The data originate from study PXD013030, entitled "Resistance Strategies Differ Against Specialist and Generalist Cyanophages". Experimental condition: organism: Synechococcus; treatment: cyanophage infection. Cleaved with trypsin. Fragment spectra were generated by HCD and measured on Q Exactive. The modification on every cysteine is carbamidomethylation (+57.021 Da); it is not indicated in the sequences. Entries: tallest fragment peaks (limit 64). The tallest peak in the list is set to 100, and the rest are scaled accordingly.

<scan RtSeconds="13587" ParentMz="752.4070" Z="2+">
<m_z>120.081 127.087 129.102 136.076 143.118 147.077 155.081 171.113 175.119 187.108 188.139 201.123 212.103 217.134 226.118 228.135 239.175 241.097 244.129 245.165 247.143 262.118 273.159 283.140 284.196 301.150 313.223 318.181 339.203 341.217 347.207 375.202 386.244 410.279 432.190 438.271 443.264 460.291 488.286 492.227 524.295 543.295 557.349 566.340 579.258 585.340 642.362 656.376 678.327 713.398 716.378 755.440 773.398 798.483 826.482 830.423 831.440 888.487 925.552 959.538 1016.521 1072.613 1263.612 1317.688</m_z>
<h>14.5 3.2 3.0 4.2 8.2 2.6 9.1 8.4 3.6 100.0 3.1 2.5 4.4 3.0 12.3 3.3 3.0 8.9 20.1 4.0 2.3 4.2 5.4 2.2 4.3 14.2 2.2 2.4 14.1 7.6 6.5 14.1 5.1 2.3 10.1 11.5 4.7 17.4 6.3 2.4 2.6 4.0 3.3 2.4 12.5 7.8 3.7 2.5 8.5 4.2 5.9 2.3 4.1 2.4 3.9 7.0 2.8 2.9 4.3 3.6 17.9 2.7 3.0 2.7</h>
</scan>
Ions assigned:
y2 187.108
y3 244.129
y4 301.150
y5 432.190
y6 579.258
y7 678.327
y10 1016.521
b2 171.113
b3 284.196
b4 341.217
b5 488.286
b6 585.340
b7 713.398
b8 826.482
b9 925.552
b10 1072.613
b13 1317.688
y3-H2O 226.118
y4-H2O 283.140
a2 143.118
a4 313.223
a5 460.291
a8 798.483
int GP-CO 127.087
int GP 155.081
int GGP 212.103
int VF 247.143
int LGF 318.181
int PQI 339.203
int PQIV 438.271
int PQIVFM 716.378
F immonium 120.081
Likeliest peptide: GILGFPQIVFMGGPA (confidence 99%)
Modifications: none | Cleavages seen: 12 of 14 | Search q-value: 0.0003 | Neutral mass: 1502.799 Da | Order not shown by the fragments: G1-I2, P14-A15